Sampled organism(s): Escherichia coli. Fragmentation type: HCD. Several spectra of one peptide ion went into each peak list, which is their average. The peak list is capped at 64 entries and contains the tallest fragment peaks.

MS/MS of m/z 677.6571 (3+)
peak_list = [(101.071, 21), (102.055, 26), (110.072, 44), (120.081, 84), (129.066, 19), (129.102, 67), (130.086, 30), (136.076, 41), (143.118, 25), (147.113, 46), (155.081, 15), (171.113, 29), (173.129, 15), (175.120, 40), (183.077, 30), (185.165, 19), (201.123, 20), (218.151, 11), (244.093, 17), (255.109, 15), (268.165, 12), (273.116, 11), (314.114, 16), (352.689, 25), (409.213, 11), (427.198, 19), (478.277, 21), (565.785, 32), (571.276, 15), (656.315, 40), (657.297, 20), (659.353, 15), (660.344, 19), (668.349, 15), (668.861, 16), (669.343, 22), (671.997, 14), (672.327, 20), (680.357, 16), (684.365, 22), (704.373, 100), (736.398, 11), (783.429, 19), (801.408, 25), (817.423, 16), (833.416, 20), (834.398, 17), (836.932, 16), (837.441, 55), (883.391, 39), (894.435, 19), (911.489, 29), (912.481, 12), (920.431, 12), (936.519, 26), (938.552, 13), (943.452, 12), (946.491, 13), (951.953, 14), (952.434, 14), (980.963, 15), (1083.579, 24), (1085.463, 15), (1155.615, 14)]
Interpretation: AGDDAARPEW(ox)LEPEFGVR, very high
Mods: oxidation on W10 | Molecular formula: C89H131N25O30 | Explained intensity: 37% | Bond coverage: 11 of 17 | Protein: DNA gyrase subunit A (gyrA, P0AES4) | Position in protein: 427-444 | Taxon: Escherichia coli | Stretches of unproven order: A1-G2, A6-R7, P8-E9, P13-E14, F15-V17
Assignments: [(101.071, "a2"), (102.055, "E immonium"), (120.081, "F immonium"), (129.066, "b2"), (175.120, "y1"), (244.093, "b3"), (352.689, "y6 2+"), (478.277, "y4"), (565.785, "y9-H2O 2+"), (657.297, "b7"), (704.373, "y6"), (801.408, "y13 2+"), (833.416, "y7"), (836.932, "y14 2+"), (883.391, "b9"), (894.435, "y15 2+"), (946.491, "y8"), (951.953, "y16 2+"), (1085.463, "b10")]